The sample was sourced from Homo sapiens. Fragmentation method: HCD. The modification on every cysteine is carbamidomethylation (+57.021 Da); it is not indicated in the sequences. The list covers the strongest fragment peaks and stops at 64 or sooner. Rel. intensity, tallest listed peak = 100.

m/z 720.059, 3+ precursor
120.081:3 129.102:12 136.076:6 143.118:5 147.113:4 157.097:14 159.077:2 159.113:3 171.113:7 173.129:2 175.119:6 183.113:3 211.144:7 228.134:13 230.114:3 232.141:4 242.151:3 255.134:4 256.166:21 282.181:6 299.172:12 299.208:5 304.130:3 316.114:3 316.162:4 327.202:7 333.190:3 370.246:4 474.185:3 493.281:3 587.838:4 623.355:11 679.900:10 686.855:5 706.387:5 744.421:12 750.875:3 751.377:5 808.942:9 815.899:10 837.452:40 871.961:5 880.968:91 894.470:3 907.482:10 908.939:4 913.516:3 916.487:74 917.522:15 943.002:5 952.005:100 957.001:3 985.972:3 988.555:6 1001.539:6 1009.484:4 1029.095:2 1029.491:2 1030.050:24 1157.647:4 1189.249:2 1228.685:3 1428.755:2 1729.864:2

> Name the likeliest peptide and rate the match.
VGVAASGEEIATRPFQLVTGR, confident, 99%

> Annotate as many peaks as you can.
120.081 is immonium F, 129.102 is a2, 143.118 is int. VA-CO, 157.097 is b2, 159.077 is int. AS, 171.113 is int. VA, 175.119 is y1, 228.134 is int. GVA, 230.114 is int. AAS, 232.141 is y2, 242.151 is int. QL, 256.166 is b3, 299.172 is int. GVAA, 299.208 is a4, 316.114 is int. GEE, 316.162 is y3-NH3, 327.202 is b4, 333.190 is y3, 587.838 is y10^2, 623.355 is y11^2, 679.900 is y12^2, 744.421 is y13^2, 808.942 is y14^2, 837.452 is y15^2, 871.961 is y16-H2O^2, 880.968 is y16^2, 907.482 is y17-H2O^2, 916.487 is y17^2, 917.522 is y8, 943.002 is y18-H2O^2, 952.005 is y18^2, 1001.539 is y19^2, 1030.050 is y20^2, 1157.647 is y10-NH3, 1228.685 is y11-NH3

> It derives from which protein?
Alcohol dehydrogenase class-3 (ADH5, P11766), residues 292 to 312.

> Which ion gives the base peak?
Ion: y18^2. m/z: 952.005. Corresponds to the last 18 residues (AASGEEIATRPFQLVTGR), charge 2+.

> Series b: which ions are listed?
b2, b3 and b4.